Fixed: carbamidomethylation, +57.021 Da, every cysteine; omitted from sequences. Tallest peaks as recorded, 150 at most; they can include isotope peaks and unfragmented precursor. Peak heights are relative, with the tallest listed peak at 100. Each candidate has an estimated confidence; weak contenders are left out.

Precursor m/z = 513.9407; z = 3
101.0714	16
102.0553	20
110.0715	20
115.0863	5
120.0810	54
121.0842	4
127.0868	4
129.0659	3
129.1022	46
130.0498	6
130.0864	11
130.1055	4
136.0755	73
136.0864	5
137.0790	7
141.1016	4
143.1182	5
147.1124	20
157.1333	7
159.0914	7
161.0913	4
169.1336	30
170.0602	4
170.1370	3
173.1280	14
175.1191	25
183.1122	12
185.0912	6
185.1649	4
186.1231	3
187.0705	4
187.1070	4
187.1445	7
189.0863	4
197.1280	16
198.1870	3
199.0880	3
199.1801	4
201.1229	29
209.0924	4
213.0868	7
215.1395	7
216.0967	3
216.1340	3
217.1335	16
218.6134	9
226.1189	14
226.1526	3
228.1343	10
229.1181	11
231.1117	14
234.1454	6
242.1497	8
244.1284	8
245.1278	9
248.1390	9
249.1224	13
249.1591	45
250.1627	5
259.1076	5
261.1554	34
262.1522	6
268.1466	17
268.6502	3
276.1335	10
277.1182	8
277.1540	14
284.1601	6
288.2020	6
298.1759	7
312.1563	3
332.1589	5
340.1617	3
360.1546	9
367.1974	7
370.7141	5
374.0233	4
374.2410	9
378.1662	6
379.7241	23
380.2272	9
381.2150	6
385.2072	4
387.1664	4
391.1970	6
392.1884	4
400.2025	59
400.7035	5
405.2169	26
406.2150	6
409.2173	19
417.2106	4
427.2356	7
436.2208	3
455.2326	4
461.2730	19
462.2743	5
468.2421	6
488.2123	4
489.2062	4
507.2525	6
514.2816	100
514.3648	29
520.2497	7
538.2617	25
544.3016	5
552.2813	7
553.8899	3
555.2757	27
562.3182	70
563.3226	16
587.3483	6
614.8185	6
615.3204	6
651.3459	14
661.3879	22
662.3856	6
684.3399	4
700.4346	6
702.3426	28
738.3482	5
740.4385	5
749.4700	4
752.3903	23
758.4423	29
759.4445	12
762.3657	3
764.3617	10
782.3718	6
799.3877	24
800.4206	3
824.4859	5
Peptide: YIQFETPVTSINK (99%)
Precursor mass error: +1.4 ppm | Explained intensity: 41% | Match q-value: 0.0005 | Source protein: Flavin-containing monooxygenase 3 (Fmo3, P97501) | Taxon: Mus musculus | Precursor neutral mass: 1538.800 Da
Interpreted peaks:
101.0714 imm. Q
102.0553 imm. E
120.0810 imm. F
121.0842 imm. F 13C
129.1022 y1-H2O
130.0864 y1-NH3
130.1055 y1-H2O 13C
136.0755 imm. Y
137.0790 imm. Y 13C
147.1124 y1
244.1284 y2-NH3
249.1591 a2
250.1627 a2 13C
261.1554 y2
277.1540 b2
298.1759 TPV internal
370.7141 y7-H2O++
374.2410 y3
379.7241 y7++
380.2272 y7++ 13C
385.2072 PVTS internal
405.2169 b3
461.2730 y4
462.2743 y4 13C
544.3016 y5-H2O
552.2813 b4
562.3182 y5
563.3226 y5 13C
661.3879 y6
662.3856 y6 13C
740.4385 y7-H2O
758.4423 y7
759.4445 y7 13C
764.3617 b6-H2O
782.3718 b6
Probably mixed in: EFTLEFSR [z=2] - y1 175.1191, y2 262.1522, b2 277.1182, b3 378.1662, y3 409.2173, y4 538.2617, y5 651.3459, y6 752.3903

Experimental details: Sample source (organism): Mus musculus. Experimental condition: genotype: wild type; material: lung; extract: integral membrane fraction (carbonate-extracted); time: adult. Peptides were produced with trypsin as the protease.